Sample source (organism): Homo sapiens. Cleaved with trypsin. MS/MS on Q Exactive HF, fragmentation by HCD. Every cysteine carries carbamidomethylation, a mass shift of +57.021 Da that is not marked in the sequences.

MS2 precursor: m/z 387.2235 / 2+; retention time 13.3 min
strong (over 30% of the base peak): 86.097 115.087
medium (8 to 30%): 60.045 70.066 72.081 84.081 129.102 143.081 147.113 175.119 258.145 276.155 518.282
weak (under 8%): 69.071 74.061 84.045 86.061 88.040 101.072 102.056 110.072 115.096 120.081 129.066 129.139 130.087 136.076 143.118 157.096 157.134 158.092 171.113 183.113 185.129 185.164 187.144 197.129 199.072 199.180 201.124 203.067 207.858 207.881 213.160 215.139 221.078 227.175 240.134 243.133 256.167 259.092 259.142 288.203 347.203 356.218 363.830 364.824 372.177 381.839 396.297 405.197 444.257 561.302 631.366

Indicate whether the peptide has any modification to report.
None to report.

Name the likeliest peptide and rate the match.
1. AAILEEK - 98%

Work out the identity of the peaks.
84.045,imm E-H2O
84.081,imm K-NH3
86.097,imm L/I
102.056,imm E
115.087,a2
129.102,y1-H2O
130.087,y1-NH3
143.081,b2
147.113,y1
157.134,internal-AI-CO
185.129,internal-AI
199.180,internal-IL-CO
215.139,internal-LE-CO
227.175,internal-IL
243.133,internal-LE
256.167,b3
258.145,y2-H2O
259.092,internal-EE
276.155,y2
356.218,internal-ILE
372.177,internal-LEE
405.197,y3
518.282,y4
631.366,y5

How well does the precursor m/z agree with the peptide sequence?
Referenced to the computed m/z of 387.2238, the error is -0.8 ppm.

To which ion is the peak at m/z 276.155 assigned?
mz=276.155; ion=y2; description=the last 2 residues (EK), charge 1+

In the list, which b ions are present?
b2 and b3.

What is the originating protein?
Pleckstrin homology domain-containing family G member 1 (PLEKHG1, Q9ULL1), residues 1018 to 1024 (shared; other genes: 1).